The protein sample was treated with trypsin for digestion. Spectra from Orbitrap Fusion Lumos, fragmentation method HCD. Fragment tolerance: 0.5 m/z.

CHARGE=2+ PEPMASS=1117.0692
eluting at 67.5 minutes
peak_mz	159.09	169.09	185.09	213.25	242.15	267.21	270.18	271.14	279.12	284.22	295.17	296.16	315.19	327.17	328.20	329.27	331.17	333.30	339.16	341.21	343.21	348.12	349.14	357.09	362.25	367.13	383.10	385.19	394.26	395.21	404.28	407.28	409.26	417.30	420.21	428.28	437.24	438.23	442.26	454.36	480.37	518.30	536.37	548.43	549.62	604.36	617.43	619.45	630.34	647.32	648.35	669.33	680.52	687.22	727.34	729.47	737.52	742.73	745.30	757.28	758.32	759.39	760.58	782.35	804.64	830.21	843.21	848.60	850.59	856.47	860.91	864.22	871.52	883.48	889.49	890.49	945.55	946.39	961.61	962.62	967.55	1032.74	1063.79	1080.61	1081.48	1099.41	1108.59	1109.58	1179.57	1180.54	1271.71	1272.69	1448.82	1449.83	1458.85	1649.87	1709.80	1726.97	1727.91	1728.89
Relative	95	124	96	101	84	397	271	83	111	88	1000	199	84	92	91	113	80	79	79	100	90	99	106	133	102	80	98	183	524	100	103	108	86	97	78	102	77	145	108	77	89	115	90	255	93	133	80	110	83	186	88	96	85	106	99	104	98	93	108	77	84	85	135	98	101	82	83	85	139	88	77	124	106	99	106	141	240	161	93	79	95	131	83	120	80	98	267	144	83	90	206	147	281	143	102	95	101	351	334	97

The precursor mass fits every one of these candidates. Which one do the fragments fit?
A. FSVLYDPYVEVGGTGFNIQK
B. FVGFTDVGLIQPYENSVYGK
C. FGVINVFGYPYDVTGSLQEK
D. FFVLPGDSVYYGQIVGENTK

Candidate D: FFVLPGDSVYYGQIVGENTK.

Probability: 99%
Marked peaks:
m/z 362.25: y3 +NTK
m/z 548.43: y5 +GE
m/z 647.32: y6 +V
m/z 760.58: y7 +I
m/z 945.55: y9 +GQ
m/z 1108.59: y10 +Y
m/z 1271.71: y11 +Y
m/z 729.47: y13++ +SV
m/z 1726.97: y16 +PGD
m/z 295.17: b2 +FF
m/z 394.26: b3 +V
m/z 604.36: b5 +LP
m/z 630.34: y6-NH3
m/z 871.52: y8-NH3
m/z 267.21: a2
m/z 395.21: b3 M+1
m/z 549.62: y5 M+1
m/z 648.35: y6 M+1
m/z 946.39: y9 M+1
m/z 1109.58: y10 M+1
m/z 1272.69: y11 M+1
m/z 1727.91: y16 M+1